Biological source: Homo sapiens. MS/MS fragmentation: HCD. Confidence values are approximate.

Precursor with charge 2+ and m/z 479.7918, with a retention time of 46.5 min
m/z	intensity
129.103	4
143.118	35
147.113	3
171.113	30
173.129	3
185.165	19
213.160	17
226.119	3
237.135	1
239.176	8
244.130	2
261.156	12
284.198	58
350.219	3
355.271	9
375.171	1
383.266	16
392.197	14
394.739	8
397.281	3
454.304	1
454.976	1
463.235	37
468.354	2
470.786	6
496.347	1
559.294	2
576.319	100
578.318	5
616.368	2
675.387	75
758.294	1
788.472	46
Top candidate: GLLVIAMNK
Conf.: secure, 99%
Modifications: none
Formula: C43H79N11O11S
Precursor mass error: +1.0 ppm
Share of listed intensity explained: 95%
Taxon: Homo sapiens
Stretches of unproven order: G1-L2
Fragment assignments:
- y1, 147.113
- y2, 261.156
- y3, 392.197
- y4, 463.235
- y5, 576.319
- y6, 675.387
- y7, 788.472
- y7 2+, 394.739
- b2, 171.113
- b3, 284.198
- b4, 383.266
- b5, 496.347
- y1-H2O, 129.103
- y2-NH3, 244.130
- y3-NH3, 375.171
- y5-NH3, 559.294
- a2, 143.118
- a4, 355.271
- a5, 468.354
- precursor-H2O 2+, 470.786
- int. LV-CO, 185.165
- int. LV, 213.160
- int. LVIA, 397.281